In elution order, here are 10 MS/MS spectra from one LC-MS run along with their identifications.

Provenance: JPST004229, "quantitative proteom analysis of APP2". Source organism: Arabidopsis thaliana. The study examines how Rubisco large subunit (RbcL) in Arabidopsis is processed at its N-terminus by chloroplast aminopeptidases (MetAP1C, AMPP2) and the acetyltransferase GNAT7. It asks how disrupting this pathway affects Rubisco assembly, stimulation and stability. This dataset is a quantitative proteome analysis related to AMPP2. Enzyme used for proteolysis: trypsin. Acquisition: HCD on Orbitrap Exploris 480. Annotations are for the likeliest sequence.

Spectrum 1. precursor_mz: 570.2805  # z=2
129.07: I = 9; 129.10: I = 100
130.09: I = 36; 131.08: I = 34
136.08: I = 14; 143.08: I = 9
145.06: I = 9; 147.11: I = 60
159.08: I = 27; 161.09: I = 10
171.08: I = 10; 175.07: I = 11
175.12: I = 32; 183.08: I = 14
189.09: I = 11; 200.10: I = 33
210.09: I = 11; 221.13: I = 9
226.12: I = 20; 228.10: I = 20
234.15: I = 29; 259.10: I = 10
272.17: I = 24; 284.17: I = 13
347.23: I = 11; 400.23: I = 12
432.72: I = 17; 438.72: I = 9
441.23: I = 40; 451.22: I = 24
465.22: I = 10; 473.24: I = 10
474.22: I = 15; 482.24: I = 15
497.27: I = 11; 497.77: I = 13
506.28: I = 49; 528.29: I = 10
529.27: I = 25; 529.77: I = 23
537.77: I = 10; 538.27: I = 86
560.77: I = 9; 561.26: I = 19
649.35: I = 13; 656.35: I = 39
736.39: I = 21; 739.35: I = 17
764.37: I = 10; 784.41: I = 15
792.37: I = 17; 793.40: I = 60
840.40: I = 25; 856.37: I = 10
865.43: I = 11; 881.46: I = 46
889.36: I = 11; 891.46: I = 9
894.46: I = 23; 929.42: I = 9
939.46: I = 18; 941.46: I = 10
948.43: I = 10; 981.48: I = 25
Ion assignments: y1-H2O = 129.10; y1-NH3 = 130.09; a2 = 131.08; y1 = 147.11; b2 = 159.08; b3-H2O = 228.10; y2 = 234.15; internal GSN = 259.10; y3 = 347.23; y9-H2O^2+ = 438.72; y10-H2O^2+ = 482.24; y6 = 649.35; y7 = 736.39; y8 = 793.40; y9 = 894.46; y10 = 981.48
Likeliest peptide: ASSTGSNSTISK (0.99)

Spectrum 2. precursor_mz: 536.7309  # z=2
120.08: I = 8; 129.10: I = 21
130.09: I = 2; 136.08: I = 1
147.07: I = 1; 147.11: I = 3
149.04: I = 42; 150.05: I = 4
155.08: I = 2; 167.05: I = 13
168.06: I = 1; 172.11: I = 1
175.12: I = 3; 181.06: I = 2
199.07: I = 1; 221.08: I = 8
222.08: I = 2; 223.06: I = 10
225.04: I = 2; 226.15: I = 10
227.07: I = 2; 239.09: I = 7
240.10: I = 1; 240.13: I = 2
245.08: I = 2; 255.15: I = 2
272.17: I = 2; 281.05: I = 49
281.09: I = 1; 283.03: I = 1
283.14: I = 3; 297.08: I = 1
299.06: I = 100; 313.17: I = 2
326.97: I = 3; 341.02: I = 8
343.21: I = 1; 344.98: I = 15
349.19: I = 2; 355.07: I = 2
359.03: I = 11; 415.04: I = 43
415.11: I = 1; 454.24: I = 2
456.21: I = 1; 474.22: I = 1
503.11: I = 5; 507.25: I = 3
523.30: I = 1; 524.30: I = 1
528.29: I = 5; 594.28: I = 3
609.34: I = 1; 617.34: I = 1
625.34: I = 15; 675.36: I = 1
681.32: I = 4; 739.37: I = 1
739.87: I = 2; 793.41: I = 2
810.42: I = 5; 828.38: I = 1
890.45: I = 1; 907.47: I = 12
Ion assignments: imm. F = 120.08; y1 = 175.12; b2-H2O = 227.07; b2 = 245.08; y3 = 349.19; y5 = 507.25; y6 = 594.28; y7 = 681.32; y8 = 828.38
Likeliest peptide: EDFSSGTSSR (0.90)

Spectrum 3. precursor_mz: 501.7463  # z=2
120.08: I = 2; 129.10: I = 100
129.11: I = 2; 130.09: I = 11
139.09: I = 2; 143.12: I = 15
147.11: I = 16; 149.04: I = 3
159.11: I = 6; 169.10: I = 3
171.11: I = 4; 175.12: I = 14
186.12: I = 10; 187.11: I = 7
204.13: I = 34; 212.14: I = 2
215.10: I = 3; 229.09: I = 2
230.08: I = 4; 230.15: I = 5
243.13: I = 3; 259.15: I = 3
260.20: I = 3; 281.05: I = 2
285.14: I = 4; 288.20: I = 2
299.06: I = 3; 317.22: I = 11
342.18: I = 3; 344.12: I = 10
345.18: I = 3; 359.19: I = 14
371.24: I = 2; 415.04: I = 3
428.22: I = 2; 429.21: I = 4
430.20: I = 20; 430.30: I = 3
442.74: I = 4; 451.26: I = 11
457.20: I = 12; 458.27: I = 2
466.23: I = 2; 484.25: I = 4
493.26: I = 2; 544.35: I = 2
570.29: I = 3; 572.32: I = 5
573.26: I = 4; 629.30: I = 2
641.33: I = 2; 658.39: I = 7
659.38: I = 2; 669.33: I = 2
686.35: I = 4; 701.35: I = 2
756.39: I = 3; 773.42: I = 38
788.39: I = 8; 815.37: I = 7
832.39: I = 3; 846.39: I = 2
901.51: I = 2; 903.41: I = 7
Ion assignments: imm. R = 129.11; y1 = 175.12; a2 = 187.11; b2 = 215.10; y6-H2O^2+ = 342.18; y3 = 371.24; y4 = 458.27; y5 = 572.32; y6 = 701.35; y7 = 788.39; y8 = 903.41
Likeliest peptide: VDSENSPVR (0.90)

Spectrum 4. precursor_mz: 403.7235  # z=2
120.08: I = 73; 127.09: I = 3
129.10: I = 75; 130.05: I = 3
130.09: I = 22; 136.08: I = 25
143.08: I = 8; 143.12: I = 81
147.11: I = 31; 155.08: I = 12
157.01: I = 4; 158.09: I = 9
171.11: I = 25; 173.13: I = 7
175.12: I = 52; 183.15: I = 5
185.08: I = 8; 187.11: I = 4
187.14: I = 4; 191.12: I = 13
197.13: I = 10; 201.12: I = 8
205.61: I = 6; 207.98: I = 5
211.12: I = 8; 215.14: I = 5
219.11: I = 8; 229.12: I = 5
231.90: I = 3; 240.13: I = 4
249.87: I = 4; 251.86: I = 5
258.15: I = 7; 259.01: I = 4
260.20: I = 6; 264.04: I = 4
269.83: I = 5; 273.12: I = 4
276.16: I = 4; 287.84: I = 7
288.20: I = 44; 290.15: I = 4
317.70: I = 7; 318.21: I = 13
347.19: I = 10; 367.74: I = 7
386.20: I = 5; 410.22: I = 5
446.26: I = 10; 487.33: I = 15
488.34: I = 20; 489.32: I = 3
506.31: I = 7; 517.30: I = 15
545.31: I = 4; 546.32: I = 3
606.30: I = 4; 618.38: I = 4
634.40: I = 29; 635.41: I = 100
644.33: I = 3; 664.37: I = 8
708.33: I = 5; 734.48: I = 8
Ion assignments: imm. F = 120.08; y1-H2O = 129.10; y1-NH3 = 130.09; b2 = 143.08; y1 = 147.11; y2-H2O = 258.15; y2 = 276.16; b3 = 290.15; y3 = 347.19; y4 = 446.26; y5 = 517.30; y6 = 664.37
Likeliest peptide: AAFAVAEK (0.99)

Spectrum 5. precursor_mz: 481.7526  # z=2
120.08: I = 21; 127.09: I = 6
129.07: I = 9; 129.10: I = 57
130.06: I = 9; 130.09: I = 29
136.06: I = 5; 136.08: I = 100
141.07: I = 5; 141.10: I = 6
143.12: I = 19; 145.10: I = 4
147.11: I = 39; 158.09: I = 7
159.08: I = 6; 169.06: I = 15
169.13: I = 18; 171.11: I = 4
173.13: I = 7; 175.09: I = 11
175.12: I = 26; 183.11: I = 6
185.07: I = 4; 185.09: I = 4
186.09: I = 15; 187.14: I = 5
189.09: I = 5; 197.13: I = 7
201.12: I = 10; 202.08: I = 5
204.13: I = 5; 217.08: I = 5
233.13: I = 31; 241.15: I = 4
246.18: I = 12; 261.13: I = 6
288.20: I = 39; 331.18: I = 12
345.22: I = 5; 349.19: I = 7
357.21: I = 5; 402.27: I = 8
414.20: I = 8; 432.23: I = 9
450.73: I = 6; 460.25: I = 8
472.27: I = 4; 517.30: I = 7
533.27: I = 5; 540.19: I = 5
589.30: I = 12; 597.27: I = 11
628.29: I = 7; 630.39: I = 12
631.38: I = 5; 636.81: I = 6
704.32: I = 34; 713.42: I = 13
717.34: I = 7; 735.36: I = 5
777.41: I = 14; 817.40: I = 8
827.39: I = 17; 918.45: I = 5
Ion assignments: y1-H2O = 129.10; y1-NH3 = 130.09; y1 = 147.11; a2 = 158.09; b2-NH3 = 169.06; b2 = 186.09; y2 = 246.18; y4 = 402.27; y5 = 517.30; y6 = 630.39; y7-CH4SO = 713.42; b7 = 717.34; y7 = 777.41
Likeliest peptide: GQM(ox)LDGVVK (0.99)

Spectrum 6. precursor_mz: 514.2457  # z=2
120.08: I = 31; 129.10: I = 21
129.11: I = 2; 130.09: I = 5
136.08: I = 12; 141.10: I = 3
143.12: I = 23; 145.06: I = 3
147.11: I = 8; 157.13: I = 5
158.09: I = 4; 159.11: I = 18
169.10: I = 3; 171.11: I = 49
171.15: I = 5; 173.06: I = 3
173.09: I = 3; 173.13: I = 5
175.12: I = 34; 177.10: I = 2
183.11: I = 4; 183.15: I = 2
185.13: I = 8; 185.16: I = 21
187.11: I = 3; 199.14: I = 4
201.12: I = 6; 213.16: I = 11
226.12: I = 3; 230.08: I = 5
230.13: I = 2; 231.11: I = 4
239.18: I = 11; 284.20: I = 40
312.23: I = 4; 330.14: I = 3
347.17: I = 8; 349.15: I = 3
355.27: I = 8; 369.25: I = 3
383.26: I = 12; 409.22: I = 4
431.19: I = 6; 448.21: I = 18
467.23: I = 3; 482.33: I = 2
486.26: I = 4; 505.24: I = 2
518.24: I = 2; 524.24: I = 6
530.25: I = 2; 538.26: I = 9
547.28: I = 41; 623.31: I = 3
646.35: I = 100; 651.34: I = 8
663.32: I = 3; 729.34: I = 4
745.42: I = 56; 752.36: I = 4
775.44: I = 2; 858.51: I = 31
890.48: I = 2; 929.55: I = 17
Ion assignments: imm. F = 120.08; imm. R = 129.11; y1-NH3 = 158.09; y1 = 175.12; y3 = 409.22; precursor-H2O^2+ = 505.24; y4 = 524.24; y5 = 623.31; y6 = 752.36
Likeliest peptide: QFEVDSFR (0.90)
Probable second peptide in the scan: VALVVVTGDR (2+), giving b2 = 171.11; b3 = 284.20; y3 = 347.17; b4 = 383.26; y4 = 448.21; b5 = 482.33; y5 = 547.28; y6 = 646.35; y7 = 745.42; y8 = 858.51; y9 = 929.55

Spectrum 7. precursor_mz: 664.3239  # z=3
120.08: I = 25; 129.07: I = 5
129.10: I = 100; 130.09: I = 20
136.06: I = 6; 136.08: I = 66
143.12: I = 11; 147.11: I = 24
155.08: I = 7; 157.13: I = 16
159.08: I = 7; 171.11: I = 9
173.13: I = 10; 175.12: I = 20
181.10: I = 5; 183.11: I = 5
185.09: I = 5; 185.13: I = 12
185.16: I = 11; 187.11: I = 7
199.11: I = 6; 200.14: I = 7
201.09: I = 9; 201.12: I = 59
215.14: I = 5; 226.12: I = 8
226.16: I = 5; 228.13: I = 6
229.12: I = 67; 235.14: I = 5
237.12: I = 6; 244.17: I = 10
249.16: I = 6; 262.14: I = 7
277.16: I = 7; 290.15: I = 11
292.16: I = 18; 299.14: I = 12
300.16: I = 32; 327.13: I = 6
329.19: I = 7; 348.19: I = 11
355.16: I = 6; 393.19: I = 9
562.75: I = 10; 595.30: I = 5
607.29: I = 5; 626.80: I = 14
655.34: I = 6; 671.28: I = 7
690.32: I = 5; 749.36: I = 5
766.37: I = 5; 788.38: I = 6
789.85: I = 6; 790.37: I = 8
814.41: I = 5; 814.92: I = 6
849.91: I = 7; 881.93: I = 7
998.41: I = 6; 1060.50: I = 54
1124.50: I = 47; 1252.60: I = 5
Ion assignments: imm. Y = 136.08; y1 = 175.12; a2 = 201.12; b2 = 229.12; b3 = 300.16; y3-CH4SO = 329.19; internal AIY = 348.19; internal PQE = 355.16; y3 = 393.19; y9^2+ = 562.75; y10^2+ = 626.80; y5 = 671.28; y14^2+ = 881.93; y9-CH4SO = 1060.50; y9 = 1124.50; y10 = 1252.60
Likeliest peptide: VEAIYYKPQEVYDAM(ox)R (0.90)

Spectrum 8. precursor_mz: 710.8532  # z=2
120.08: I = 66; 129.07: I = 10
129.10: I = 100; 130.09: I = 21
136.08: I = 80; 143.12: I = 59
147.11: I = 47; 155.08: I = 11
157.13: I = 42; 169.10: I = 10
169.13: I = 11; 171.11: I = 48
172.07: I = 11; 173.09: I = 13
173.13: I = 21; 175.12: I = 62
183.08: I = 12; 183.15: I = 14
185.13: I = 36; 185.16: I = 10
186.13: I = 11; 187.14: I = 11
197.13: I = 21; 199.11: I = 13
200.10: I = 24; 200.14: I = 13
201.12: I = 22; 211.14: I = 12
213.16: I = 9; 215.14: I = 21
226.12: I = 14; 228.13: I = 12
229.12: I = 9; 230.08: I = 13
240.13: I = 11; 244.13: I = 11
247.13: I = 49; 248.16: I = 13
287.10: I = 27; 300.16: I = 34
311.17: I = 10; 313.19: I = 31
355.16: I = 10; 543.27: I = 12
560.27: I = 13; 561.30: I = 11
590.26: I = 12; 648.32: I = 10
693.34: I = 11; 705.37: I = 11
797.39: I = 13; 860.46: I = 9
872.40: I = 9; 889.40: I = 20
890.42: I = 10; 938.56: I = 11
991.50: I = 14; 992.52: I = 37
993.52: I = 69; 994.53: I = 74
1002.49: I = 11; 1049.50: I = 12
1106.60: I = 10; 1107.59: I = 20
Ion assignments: a2 = 143.12; b2 = 171.11; y2-H2O = 229.12; y2 = 247.13; b3 = 300.16; b5 = 560.27; b8 = 889.40; b9 = 1002.49
Likeliest peptide: AVEIM(ox)SQNLTALD (0.99)

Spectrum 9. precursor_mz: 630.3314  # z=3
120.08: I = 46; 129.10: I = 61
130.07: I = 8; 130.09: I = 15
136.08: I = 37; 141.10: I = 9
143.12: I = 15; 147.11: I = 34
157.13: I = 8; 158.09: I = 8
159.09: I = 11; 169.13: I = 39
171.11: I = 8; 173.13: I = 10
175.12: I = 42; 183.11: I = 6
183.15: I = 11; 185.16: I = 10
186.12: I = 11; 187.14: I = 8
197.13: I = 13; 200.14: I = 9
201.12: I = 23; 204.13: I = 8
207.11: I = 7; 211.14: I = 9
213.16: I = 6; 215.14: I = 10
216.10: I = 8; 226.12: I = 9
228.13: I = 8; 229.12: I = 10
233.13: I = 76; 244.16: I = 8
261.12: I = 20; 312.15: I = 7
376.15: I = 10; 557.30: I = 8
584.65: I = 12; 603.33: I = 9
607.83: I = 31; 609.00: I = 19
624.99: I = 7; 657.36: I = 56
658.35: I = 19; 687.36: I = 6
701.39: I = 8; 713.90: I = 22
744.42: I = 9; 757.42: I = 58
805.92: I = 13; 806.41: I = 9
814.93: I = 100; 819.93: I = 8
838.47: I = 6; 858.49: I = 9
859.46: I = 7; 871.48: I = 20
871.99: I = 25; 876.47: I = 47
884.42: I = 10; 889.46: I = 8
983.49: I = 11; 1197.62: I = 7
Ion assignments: y1-NH3 = 158.09; internal SI-CO = 173.13; y1 = 175.12; internal SI-H2O = 183.11; internal IV-CO = 185.16; internal TL-CO = 187.14; b2-CH4SO = 197.13; internal SI = 201.12; internal IV = 213.16; internal TL = 215.14; internal LD = 229.12; a2 = 233.13; b2 = 261.12; b3-CH4SO = 312.15; b3 = 376.15; y9^2+ = 557.30; y10^2+ = 607.83; precursor-CH4SO^3+ = 609.00; y11^2+ = 657.36; y12^2+ = 713.90; y13^2+ = 757.42; y14-H2O^2+ = 805.92; y14-NH3^2+ = 806.41; y14^2+ = 814.93; y15^2+ = 871.48; y15^2+ M+1 = 871.99; y7-NH3 = 884.42; y8-NH3 = 983.49; y10-NH3 = 1197.62
Likeliest peptide: M(ox)LDSIVTLVSRPEQER (0.99)

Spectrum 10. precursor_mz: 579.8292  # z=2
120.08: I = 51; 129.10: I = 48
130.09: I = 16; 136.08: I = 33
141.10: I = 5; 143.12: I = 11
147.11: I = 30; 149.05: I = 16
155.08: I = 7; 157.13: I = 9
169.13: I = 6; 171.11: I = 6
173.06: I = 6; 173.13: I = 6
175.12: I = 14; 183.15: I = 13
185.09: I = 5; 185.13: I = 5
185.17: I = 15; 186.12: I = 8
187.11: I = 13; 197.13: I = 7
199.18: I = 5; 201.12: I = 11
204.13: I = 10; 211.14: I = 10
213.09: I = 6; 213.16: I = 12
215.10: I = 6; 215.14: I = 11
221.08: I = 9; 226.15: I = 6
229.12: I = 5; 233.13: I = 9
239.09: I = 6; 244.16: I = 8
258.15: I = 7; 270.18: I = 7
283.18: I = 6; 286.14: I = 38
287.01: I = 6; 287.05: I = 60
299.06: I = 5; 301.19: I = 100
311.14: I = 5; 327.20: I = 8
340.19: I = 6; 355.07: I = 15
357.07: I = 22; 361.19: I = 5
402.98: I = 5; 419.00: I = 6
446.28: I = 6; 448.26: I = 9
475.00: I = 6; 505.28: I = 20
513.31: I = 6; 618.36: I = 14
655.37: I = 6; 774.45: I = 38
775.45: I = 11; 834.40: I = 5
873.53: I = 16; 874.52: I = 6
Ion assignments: imm. F = 120.08; y1-H2O = 129.10; y1-NH3 = 130.09; internal IG-CO = 143.12; y1 = 147.11; internal PG = 155.08; internal IG = 171.11; b2 = 173.06; internal IV-CO = 185.17; y2-H2O = 186.12; y2-NH3 = 187.11; internal DI-CO = 201.12; y2 = 204.13; internal IV = 213.16; internal DI = 229.12; a3 = 258.15; internal IVG = 270.18; y3-H2O = 283.18; b3 = 286.14; y3 = 301.19; internal GVIG = 327.20; y4 = 448.26; y5 = 505.28; y6 = 618.36; y8 = 774.45
Likeliest peptide: GDIVGVIGFPGK (0.99)